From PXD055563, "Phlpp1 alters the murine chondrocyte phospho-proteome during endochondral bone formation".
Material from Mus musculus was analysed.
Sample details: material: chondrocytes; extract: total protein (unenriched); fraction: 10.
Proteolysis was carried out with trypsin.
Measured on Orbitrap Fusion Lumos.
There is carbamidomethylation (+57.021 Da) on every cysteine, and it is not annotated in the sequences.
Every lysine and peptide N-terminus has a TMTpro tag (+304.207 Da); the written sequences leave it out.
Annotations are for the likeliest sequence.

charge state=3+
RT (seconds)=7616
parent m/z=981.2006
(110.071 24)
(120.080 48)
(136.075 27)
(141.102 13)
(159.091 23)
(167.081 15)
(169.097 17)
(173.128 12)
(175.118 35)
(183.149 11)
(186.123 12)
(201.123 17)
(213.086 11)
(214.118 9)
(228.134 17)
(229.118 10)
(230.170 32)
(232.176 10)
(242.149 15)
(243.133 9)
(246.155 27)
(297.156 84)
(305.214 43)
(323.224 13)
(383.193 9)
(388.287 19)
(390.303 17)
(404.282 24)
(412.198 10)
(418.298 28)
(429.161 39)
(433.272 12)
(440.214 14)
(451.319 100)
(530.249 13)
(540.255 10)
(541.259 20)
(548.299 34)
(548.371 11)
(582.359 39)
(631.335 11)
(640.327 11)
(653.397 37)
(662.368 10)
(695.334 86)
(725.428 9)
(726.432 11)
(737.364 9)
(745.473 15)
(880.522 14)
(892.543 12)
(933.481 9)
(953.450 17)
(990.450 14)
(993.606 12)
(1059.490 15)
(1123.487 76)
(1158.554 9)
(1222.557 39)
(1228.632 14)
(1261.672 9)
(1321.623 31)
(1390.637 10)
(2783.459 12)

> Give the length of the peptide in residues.
The peptide has 21 residues.

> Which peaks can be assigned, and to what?
305.214 whole tag; 429.161 PSED internal; 433.272 b1; 451.319 y1; 548.299 b2; 582.359 y2; 631.335 b3-CH4SO; 653.397 y3; 695.334 b3; 880.522 y5; 990.450 b6-H2O; 993.606 y6; 1059.490 b7-CH4SO; 1123.487 b7; 1158.554 b8-CH4SO; 1222.557 b8; 1321.623 b9; 1390.637 b10-H2O

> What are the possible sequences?
QDM(+15.99)PSEDVVSLQVSLINLAMK
Confidence: very high, 99%
Runners-up: -

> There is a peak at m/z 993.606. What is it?
m/z 993.606 is labelled y6, which refers to the last 6 residues (INLAMK), charge 1+.